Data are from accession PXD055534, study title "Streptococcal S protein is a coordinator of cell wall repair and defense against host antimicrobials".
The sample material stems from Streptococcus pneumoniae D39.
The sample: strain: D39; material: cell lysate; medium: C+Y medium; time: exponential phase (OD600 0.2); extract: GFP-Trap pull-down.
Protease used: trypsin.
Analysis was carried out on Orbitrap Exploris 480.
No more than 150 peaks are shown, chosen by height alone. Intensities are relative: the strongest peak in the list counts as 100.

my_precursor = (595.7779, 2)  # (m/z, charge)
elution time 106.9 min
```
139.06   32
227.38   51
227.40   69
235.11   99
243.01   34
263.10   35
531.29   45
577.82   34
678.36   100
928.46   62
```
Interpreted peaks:
235.11 → a2
263.10 → b2
531.29 → y5
678.36 → y6
928.46 → y8
Match: DFSYFGELGR
Reliability: highly likely
Elemental formula: C55H75N13O17 | Calculated mass: 1189.5404 Da | Error: +0.7 ppm | Backbone bonds with an ion: 3 of 9 | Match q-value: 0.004 | Protein: Redox-sensing transcriptional repressor Rex (rex, Q04KJ6) | Taxon: Streptococcus pneumoniae | Measured neutral mass: 1189.541 Da